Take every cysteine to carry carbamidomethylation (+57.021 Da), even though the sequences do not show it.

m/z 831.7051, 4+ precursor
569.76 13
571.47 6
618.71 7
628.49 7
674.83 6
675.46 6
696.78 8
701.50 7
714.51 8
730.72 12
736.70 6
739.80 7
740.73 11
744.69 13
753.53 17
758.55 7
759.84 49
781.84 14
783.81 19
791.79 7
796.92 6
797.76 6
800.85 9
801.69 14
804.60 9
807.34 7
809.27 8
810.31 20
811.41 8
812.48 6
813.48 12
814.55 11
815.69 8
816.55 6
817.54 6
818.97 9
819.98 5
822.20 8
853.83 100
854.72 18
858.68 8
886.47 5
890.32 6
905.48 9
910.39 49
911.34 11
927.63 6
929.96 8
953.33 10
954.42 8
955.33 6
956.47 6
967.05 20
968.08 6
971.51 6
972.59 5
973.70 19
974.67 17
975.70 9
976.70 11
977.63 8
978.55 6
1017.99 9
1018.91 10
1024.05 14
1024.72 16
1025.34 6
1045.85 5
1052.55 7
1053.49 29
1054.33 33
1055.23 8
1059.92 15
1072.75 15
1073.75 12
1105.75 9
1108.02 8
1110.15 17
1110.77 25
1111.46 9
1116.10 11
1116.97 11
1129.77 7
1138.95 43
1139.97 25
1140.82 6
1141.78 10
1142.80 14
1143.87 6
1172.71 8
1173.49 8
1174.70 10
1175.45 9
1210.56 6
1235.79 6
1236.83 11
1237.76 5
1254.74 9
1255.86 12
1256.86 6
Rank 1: KIGMTQVFAEN(deam)GDLIPVTVIEAAPNVVLQKK
Confidence: likely, 65%
Not ruled out: KIGMTQVFAENGDLIPVTVIEAAPN(deam)VVLQKK, long shot, 5%
Peak annotations (best match): 714.51 y6; 753.53 b14²⁺; 758.55 b7; 853.83 y16²⁺; 905.48 b8; 910.39 y17²⁺; 976.70 b9; 977.63 b9 iso1; 1024.05 y19²⁺; 1105.75 b10; 1110.15 y21²⁺; 1174.70 y22²⁺

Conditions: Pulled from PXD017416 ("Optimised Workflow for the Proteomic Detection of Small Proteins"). Organism of origin: Bacillus subtilis subsp. subtilis str. 168. Conditions of this sample: strain: 168 trp+; material: cells (intracellular proteins); extract: Arg-C digest; method: LTQ Orbitrap Elite, CID. Ions fragmented via CID. The fragment scans are low resolution (about ±0.5 m/z).